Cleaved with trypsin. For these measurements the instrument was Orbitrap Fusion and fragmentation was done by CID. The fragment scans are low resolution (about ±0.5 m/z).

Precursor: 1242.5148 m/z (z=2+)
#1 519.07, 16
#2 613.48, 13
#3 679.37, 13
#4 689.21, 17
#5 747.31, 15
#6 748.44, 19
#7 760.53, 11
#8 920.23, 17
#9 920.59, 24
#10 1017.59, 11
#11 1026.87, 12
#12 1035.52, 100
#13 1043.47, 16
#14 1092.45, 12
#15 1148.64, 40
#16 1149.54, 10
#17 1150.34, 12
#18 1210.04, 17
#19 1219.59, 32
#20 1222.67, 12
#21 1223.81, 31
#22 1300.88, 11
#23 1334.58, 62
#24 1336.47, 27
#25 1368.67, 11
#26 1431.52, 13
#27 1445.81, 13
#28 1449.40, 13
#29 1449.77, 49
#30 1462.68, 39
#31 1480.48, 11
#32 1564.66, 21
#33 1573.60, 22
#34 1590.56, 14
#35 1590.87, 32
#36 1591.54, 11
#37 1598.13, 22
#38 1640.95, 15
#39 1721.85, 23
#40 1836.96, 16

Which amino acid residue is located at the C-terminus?
K, lysine.

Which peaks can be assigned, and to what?
689.21	y6
760.53	y7 +A
920.59	y8 +C[+57.0215]
1035.52	y9 +D
1148.64	y10 +I
1219.59	y11 +A
1334.58	y12 +D
1462.68	y13 +Q
1590.87	y14 +Q
1721.85	y15 +M
1836.96	y16 +D
1026.87	y18^2+ +SE
1092.45	y19^2+ +M
519.07	b5
1150.34	b10
1336.47	b12 +DA
1449.77	b13 +I
1564.66	b14 +D
1431.52	b13-18
1149.54	y10 isotope

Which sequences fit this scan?
* NADMSEDMQQDAIDC[+57.0215]ATQALEK	99%

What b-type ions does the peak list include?
b5, b10, b12, b13 and b14.

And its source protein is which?
Dynein light chain (AB1Y20_005135, A0AB34J5B2), residues 58 to 79.